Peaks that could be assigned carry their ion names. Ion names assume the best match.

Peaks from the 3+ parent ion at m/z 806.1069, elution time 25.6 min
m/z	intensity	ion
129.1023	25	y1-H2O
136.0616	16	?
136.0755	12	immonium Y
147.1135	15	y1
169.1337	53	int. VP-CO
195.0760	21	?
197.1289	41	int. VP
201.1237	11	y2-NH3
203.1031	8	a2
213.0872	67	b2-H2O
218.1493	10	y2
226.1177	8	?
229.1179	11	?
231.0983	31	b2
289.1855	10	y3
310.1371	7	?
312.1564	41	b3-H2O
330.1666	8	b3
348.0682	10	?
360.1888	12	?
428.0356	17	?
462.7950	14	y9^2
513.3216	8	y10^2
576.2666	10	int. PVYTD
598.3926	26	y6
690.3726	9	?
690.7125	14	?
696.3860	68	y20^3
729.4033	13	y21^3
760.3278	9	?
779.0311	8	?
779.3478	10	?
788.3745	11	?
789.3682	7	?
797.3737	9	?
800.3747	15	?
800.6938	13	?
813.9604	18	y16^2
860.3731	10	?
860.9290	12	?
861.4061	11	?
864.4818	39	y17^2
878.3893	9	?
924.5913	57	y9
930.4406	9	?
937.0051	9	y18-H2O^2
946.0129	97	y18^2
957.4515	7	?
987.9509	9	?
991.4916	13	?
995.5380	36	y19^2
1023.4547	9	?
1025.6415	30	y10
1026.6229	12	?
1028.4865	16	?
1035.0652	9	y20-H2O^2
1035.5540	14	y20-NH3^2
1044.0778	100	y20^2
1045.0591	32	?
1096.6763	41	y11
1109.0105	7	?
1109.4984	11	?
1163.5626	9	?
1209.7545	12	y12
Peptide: ETVPVYTDNSTIATPTKPIVAAK
Certainty: 99%
Modified residues: none
Formula: C108H178N26O36
Calculated monoisotopic mass: 2415.2897 Da
Precursor error: +3.8 ppm
Backbone bonds with an ion: 14 of 22
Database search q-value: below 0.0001
Protein: DNA polymerase III subunit gamma/tau (dnaX, F0RIP5)
Position in protein: 404-426
Neutral mass: 2415.299 Da
Residues whose order the peaks leave open: E1-T2, D8-T11, P15-K17, P18-V20

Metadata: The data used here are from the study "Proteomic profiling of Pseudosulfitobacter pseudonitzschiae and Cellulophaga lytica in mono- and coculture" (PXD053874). The study's record names Cellulophaga lytica and Pseudosulfitobacter pseudonitzschiae. Recorded for this sample: material: cells from agar colonies; medium: RMAR agar (1.2% agar). Cleaved with trypsin. Tandem mass spectra were obtained on Orbitrap Exploris 480 by means of HCD fragmentation.